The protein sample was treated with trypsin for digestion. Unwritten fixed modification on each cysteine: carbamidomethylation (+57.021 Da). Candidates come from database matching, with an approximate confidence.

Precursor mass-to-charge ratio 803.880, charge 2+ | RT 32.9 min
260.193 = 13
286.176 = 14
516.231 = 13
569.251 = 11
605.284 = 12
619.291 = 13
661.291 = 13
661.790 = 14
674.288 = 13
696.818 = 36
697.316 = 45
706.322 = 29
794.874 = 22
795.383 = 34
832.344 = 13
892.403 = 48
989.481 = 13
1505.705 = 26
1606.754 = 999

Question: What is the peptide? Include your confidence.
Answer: TIADDAKWSEDDLK [near certain, 99%]

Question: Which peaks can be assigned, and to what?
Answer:
260.193: y2
286.176: b3
516.231: b5
569.251: b6-H2O
619.291: y5
661.291: y11^2
661.790: y11^2 13C
674.288: b12^2
696.818: y12^2
697.316: y12^2 13C
706.322: y6
794.874: prec-H2O^2
795.383: prec-H2O^2 13C
892.403: y7
1505.705: y13
1606.754: prec

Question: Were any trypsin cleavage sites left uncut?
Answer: The chain stayed uncut after K7, which makes 1.

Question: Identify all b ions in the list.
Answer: b3, b5 and b12.